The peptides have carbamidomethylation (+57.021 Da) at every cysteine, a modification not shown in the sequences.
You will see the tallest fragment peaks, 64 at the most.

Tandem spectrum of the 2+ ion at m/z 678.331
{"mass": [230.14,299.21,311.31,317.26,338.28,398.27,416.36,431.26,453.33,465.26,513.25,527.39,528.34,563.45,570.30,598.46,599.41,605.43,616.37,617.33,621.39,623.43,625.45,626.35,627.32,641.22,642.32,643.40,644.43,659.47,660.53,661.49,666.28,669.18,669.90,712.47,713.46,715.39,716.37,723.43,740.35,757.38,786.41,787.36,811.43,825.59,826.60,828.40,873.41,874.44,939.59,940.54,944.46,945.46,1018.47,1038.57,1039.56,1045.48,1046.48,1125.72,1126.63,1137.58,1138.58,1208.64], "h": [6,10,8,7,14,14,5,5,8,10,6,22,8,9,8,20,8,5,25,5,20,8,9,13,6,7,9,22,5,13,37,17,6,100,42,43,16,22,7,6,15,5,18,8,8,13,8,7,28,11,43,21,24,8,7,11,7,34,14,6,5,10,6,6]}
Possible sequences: {"NPVTASAVYDYR": "99%"}
Chemical formula: C60H90N16O20
Monoisotopic mass: 1354.6517 Da
Bond coverage: 9 of 11
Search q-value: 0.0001
Residues the ladder does not order: P2-V3, Y11-R12
Peak annotations: 311.31 [b3]; 338.28 [y2]; 453.33 [y3]; 465.26 [b5-18]; 570.30 [b6]; 616.37 [y4]; 617.33 [y4 M+1]; 621.39 [y11(2+)]; 623.43 [b7-18]; 641.22 [b7]; 669.18 [parent-18(2+)]; 715.39 [y5]; 716.37 [y5 M+1]; 723.43 [b8-17]; 740.35 [b8]; 786.41 [y6]; 787.36 [y6 M+1]; 873.41 [y7]; 874.44 [y7 M+1]; 944.46 [y8]; 945.46 [y8 M+1]; 1018.47 [b10]; 1045.48 [y9]; 1046.48 [y9 M+1]

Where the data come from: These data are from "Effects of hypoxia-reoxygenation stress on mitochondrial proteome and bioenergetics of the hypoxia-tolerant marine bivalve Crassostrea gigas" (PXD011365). Species sampled: Magallana gigas. Experimental condition: material: gill mitochondria; extract: phosphoprotein-enriched mitochondrial proteins. Protease for the digest: trypsin. The peptide ions were fragmented by CID. Fragment tolerance: 0.5 m/z.